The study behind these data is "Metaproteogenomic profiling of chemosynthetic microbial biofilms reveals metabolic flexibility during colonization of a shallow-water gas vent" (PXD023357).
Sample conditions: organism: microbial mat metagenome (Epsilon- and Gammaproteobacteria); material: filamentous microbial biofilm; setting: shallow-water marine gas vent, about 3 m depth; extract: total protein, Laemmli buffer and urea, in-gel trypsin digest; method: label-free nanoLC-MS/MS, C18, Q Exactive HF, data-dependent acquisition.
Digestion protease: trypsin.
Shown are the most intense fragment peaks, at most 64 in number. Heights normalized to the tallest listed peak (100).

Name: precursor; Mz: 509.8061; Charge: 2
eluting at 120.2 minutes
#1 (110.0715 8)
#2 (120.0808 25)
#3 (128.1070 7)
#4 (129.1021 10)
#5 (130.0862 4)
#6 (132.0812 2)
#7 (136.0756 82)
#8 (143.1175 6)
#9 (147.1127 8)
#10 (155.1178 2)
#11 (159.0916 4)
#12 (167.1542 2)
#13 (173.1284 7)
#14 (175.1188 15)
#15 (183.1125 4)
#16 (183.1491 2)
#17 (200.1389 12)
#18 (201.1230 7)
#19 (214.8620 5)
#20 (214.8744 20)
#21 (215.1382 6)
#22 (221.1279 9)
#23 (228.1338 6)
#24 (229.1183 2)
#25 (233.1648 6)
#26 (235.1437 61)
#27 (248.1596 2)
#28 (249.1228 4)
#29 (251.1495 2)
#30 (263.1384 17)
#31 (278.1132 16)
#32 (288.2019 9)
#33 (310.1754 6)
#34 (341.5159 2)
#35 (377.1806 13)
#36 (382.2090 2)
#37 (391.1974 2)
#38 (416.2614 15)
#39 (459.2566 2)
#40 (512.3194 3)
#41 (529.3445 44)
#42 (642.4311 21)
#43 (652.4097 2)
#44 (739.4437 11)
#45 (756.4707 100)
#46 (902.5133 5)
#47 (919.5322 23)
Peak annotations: {"Imm-Y": 136.0756, "y_1": 175.1188, "int. NI-CO": 200.1389, "int. NI": 228.1338, "a_2": 235.1437, "b_2": 263.1384, "int. YN": 278.1132, "y_2": 288.2019, "b_3": 377.1806, "int. YNI": 391.1974, "y_3": 416.2614, "y_4-NH3": 512.3194, "y_4": 529.3445, "y_5": 642.4311, "y_6-NH3": 739.4437, "y_6": 756.4707, "y_7-NH3": 902.5133, "y_7": 919.5322}
Candidates:
- VYNILQLR (99%)
Modified residues: none
Error: +0.5 ppm
Measured neutral mass: 1017.598 Da
Residues whose order the peaks leave open: none